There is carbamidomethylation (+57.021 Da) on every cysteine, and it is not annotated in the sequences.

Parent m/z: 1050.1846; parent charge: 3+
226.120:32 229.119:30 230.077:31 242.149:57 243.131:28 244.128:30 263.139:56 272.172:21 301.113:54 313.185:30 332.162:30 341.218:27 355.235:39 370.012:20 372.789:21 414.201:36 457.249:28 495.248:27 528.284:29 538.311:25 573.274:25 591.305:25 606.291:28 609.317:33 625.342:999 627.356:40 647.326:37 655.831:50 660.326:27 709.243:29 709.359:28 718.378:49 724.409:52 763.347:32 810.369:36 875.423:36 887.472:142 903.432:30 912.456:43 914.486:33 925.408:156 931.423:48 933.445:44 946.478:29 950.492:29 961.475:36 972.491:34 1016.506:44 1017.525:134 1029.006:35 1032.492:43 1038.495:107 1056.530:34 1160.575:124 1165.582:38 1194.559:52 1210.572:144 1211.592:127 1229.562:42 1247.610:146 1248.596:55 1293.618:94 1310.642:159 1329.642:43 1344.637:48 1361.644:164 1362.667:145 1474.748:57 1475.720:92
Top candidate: QLIQWENNGQVYSLLNSGSEYVPAGPQR picked at isotope +1
Probability: 85%
Also possible: none
Modifications: none | Explained intensity: 53% | From protein: Lysyl oxidase homolog 1 (LOXL1, Q08397) | Protein positions: 41-68 | Organism: Homo sapiens | Order not fixed by the main ion series: Q1-L2, Q4-N7, N8-Q10, Y12-L14, G18-S19, G25-R28
Peak labels:
625.342 y6
1361.644 y13
1310.642 b11
1247.610 y12
887.472 y8
1211.592 b10
1160.575 y11
1293.618 b11-NH3
1474.748 y14
242.149 b2
263.139 int(VY)
1194.559 b10-NH3
724.409 y7
1344.637 y13-NH3
1016.506 y9
912.456 b7
355.235 b3
226.120 int(PQ)
528.284 y5
457.249 y4
341.218 int(LLN)

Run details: The sample material stems from Homo sapiens. Digestion of the proteins employed trypsin. MS/MS fragmentation: HCD.